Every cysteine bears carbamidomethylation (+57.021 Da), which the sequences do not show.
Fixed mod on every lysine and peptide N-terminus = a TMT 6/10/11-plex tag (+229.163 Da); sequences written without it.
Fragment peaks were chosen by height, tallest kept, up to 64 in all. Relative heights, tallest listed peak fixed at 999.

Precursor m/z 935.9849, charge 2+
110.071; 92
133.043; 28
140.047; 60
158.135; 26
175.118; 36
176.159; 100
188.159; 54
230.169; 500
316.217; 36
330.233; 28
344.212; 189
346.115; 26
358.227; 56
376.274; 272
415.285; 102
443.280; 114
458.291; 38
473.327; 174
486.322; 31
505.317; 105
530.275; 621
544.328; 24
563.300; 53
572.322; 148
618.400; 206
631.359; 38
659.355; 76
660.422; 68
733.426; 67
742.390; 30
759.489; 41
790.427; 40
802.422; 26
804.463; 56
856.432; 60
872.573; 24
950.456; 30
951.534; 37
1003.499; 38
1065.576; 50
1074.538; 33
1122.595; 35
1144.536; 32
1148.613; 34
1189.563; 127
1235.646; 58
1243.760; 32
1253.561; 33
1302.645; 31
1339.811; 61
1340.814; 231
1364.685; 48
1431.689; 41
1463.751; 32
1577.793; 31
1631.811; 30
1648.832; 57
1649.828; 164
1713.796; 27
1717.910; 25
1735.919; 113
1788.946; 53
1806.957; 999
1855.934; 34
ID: NVESM(+15.99)NFADIEK
Conf.: 0.99
Modified residues: oxidation on M5
Formula: C75[13C]8H133N17[15N]2O27S
Matched intensity: 42%
Observed mass: 1869.955 Da
Ion assignments: 230.169 (intact tag); 316.217 (a1); 344.212 (b1); 376.274 (y1); 415.285 (a2); 443.280 (b2); 505.317 (y2); 544.328 (a3); 572.322 (b3); 618.400 (y3); 631.359 (a4); 659.355 (b4); 733.426 (y4); 742.390 (b5-CH4SO); 804.463 (y5); 856.432 (b6-CH4SO); 951.534 (y6); 1003.499 (b7-CH4SO); 1065.576 (y7); 1074.538 (b8-CH4SO); 1148.613 (y8-CH4SO); 1189.563 (b9-CH4SO); 1235.646 (y9-CH4SO); 1253.561 (b9); 1302.645 (b10-CH4SO); 1364.685 (y10-CH4SO); 1431.689 (b11-CH4SO); 1463.751 (y11-CH4SO)

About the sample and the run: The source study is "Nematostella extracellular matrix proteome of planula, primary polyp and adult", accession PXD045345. Sample: Nematostella vectensis. Experimental condition: material: decellularized mesoglea (extracellular matrix). Digested with trypsin. MS/MS acquired on Q Exactive.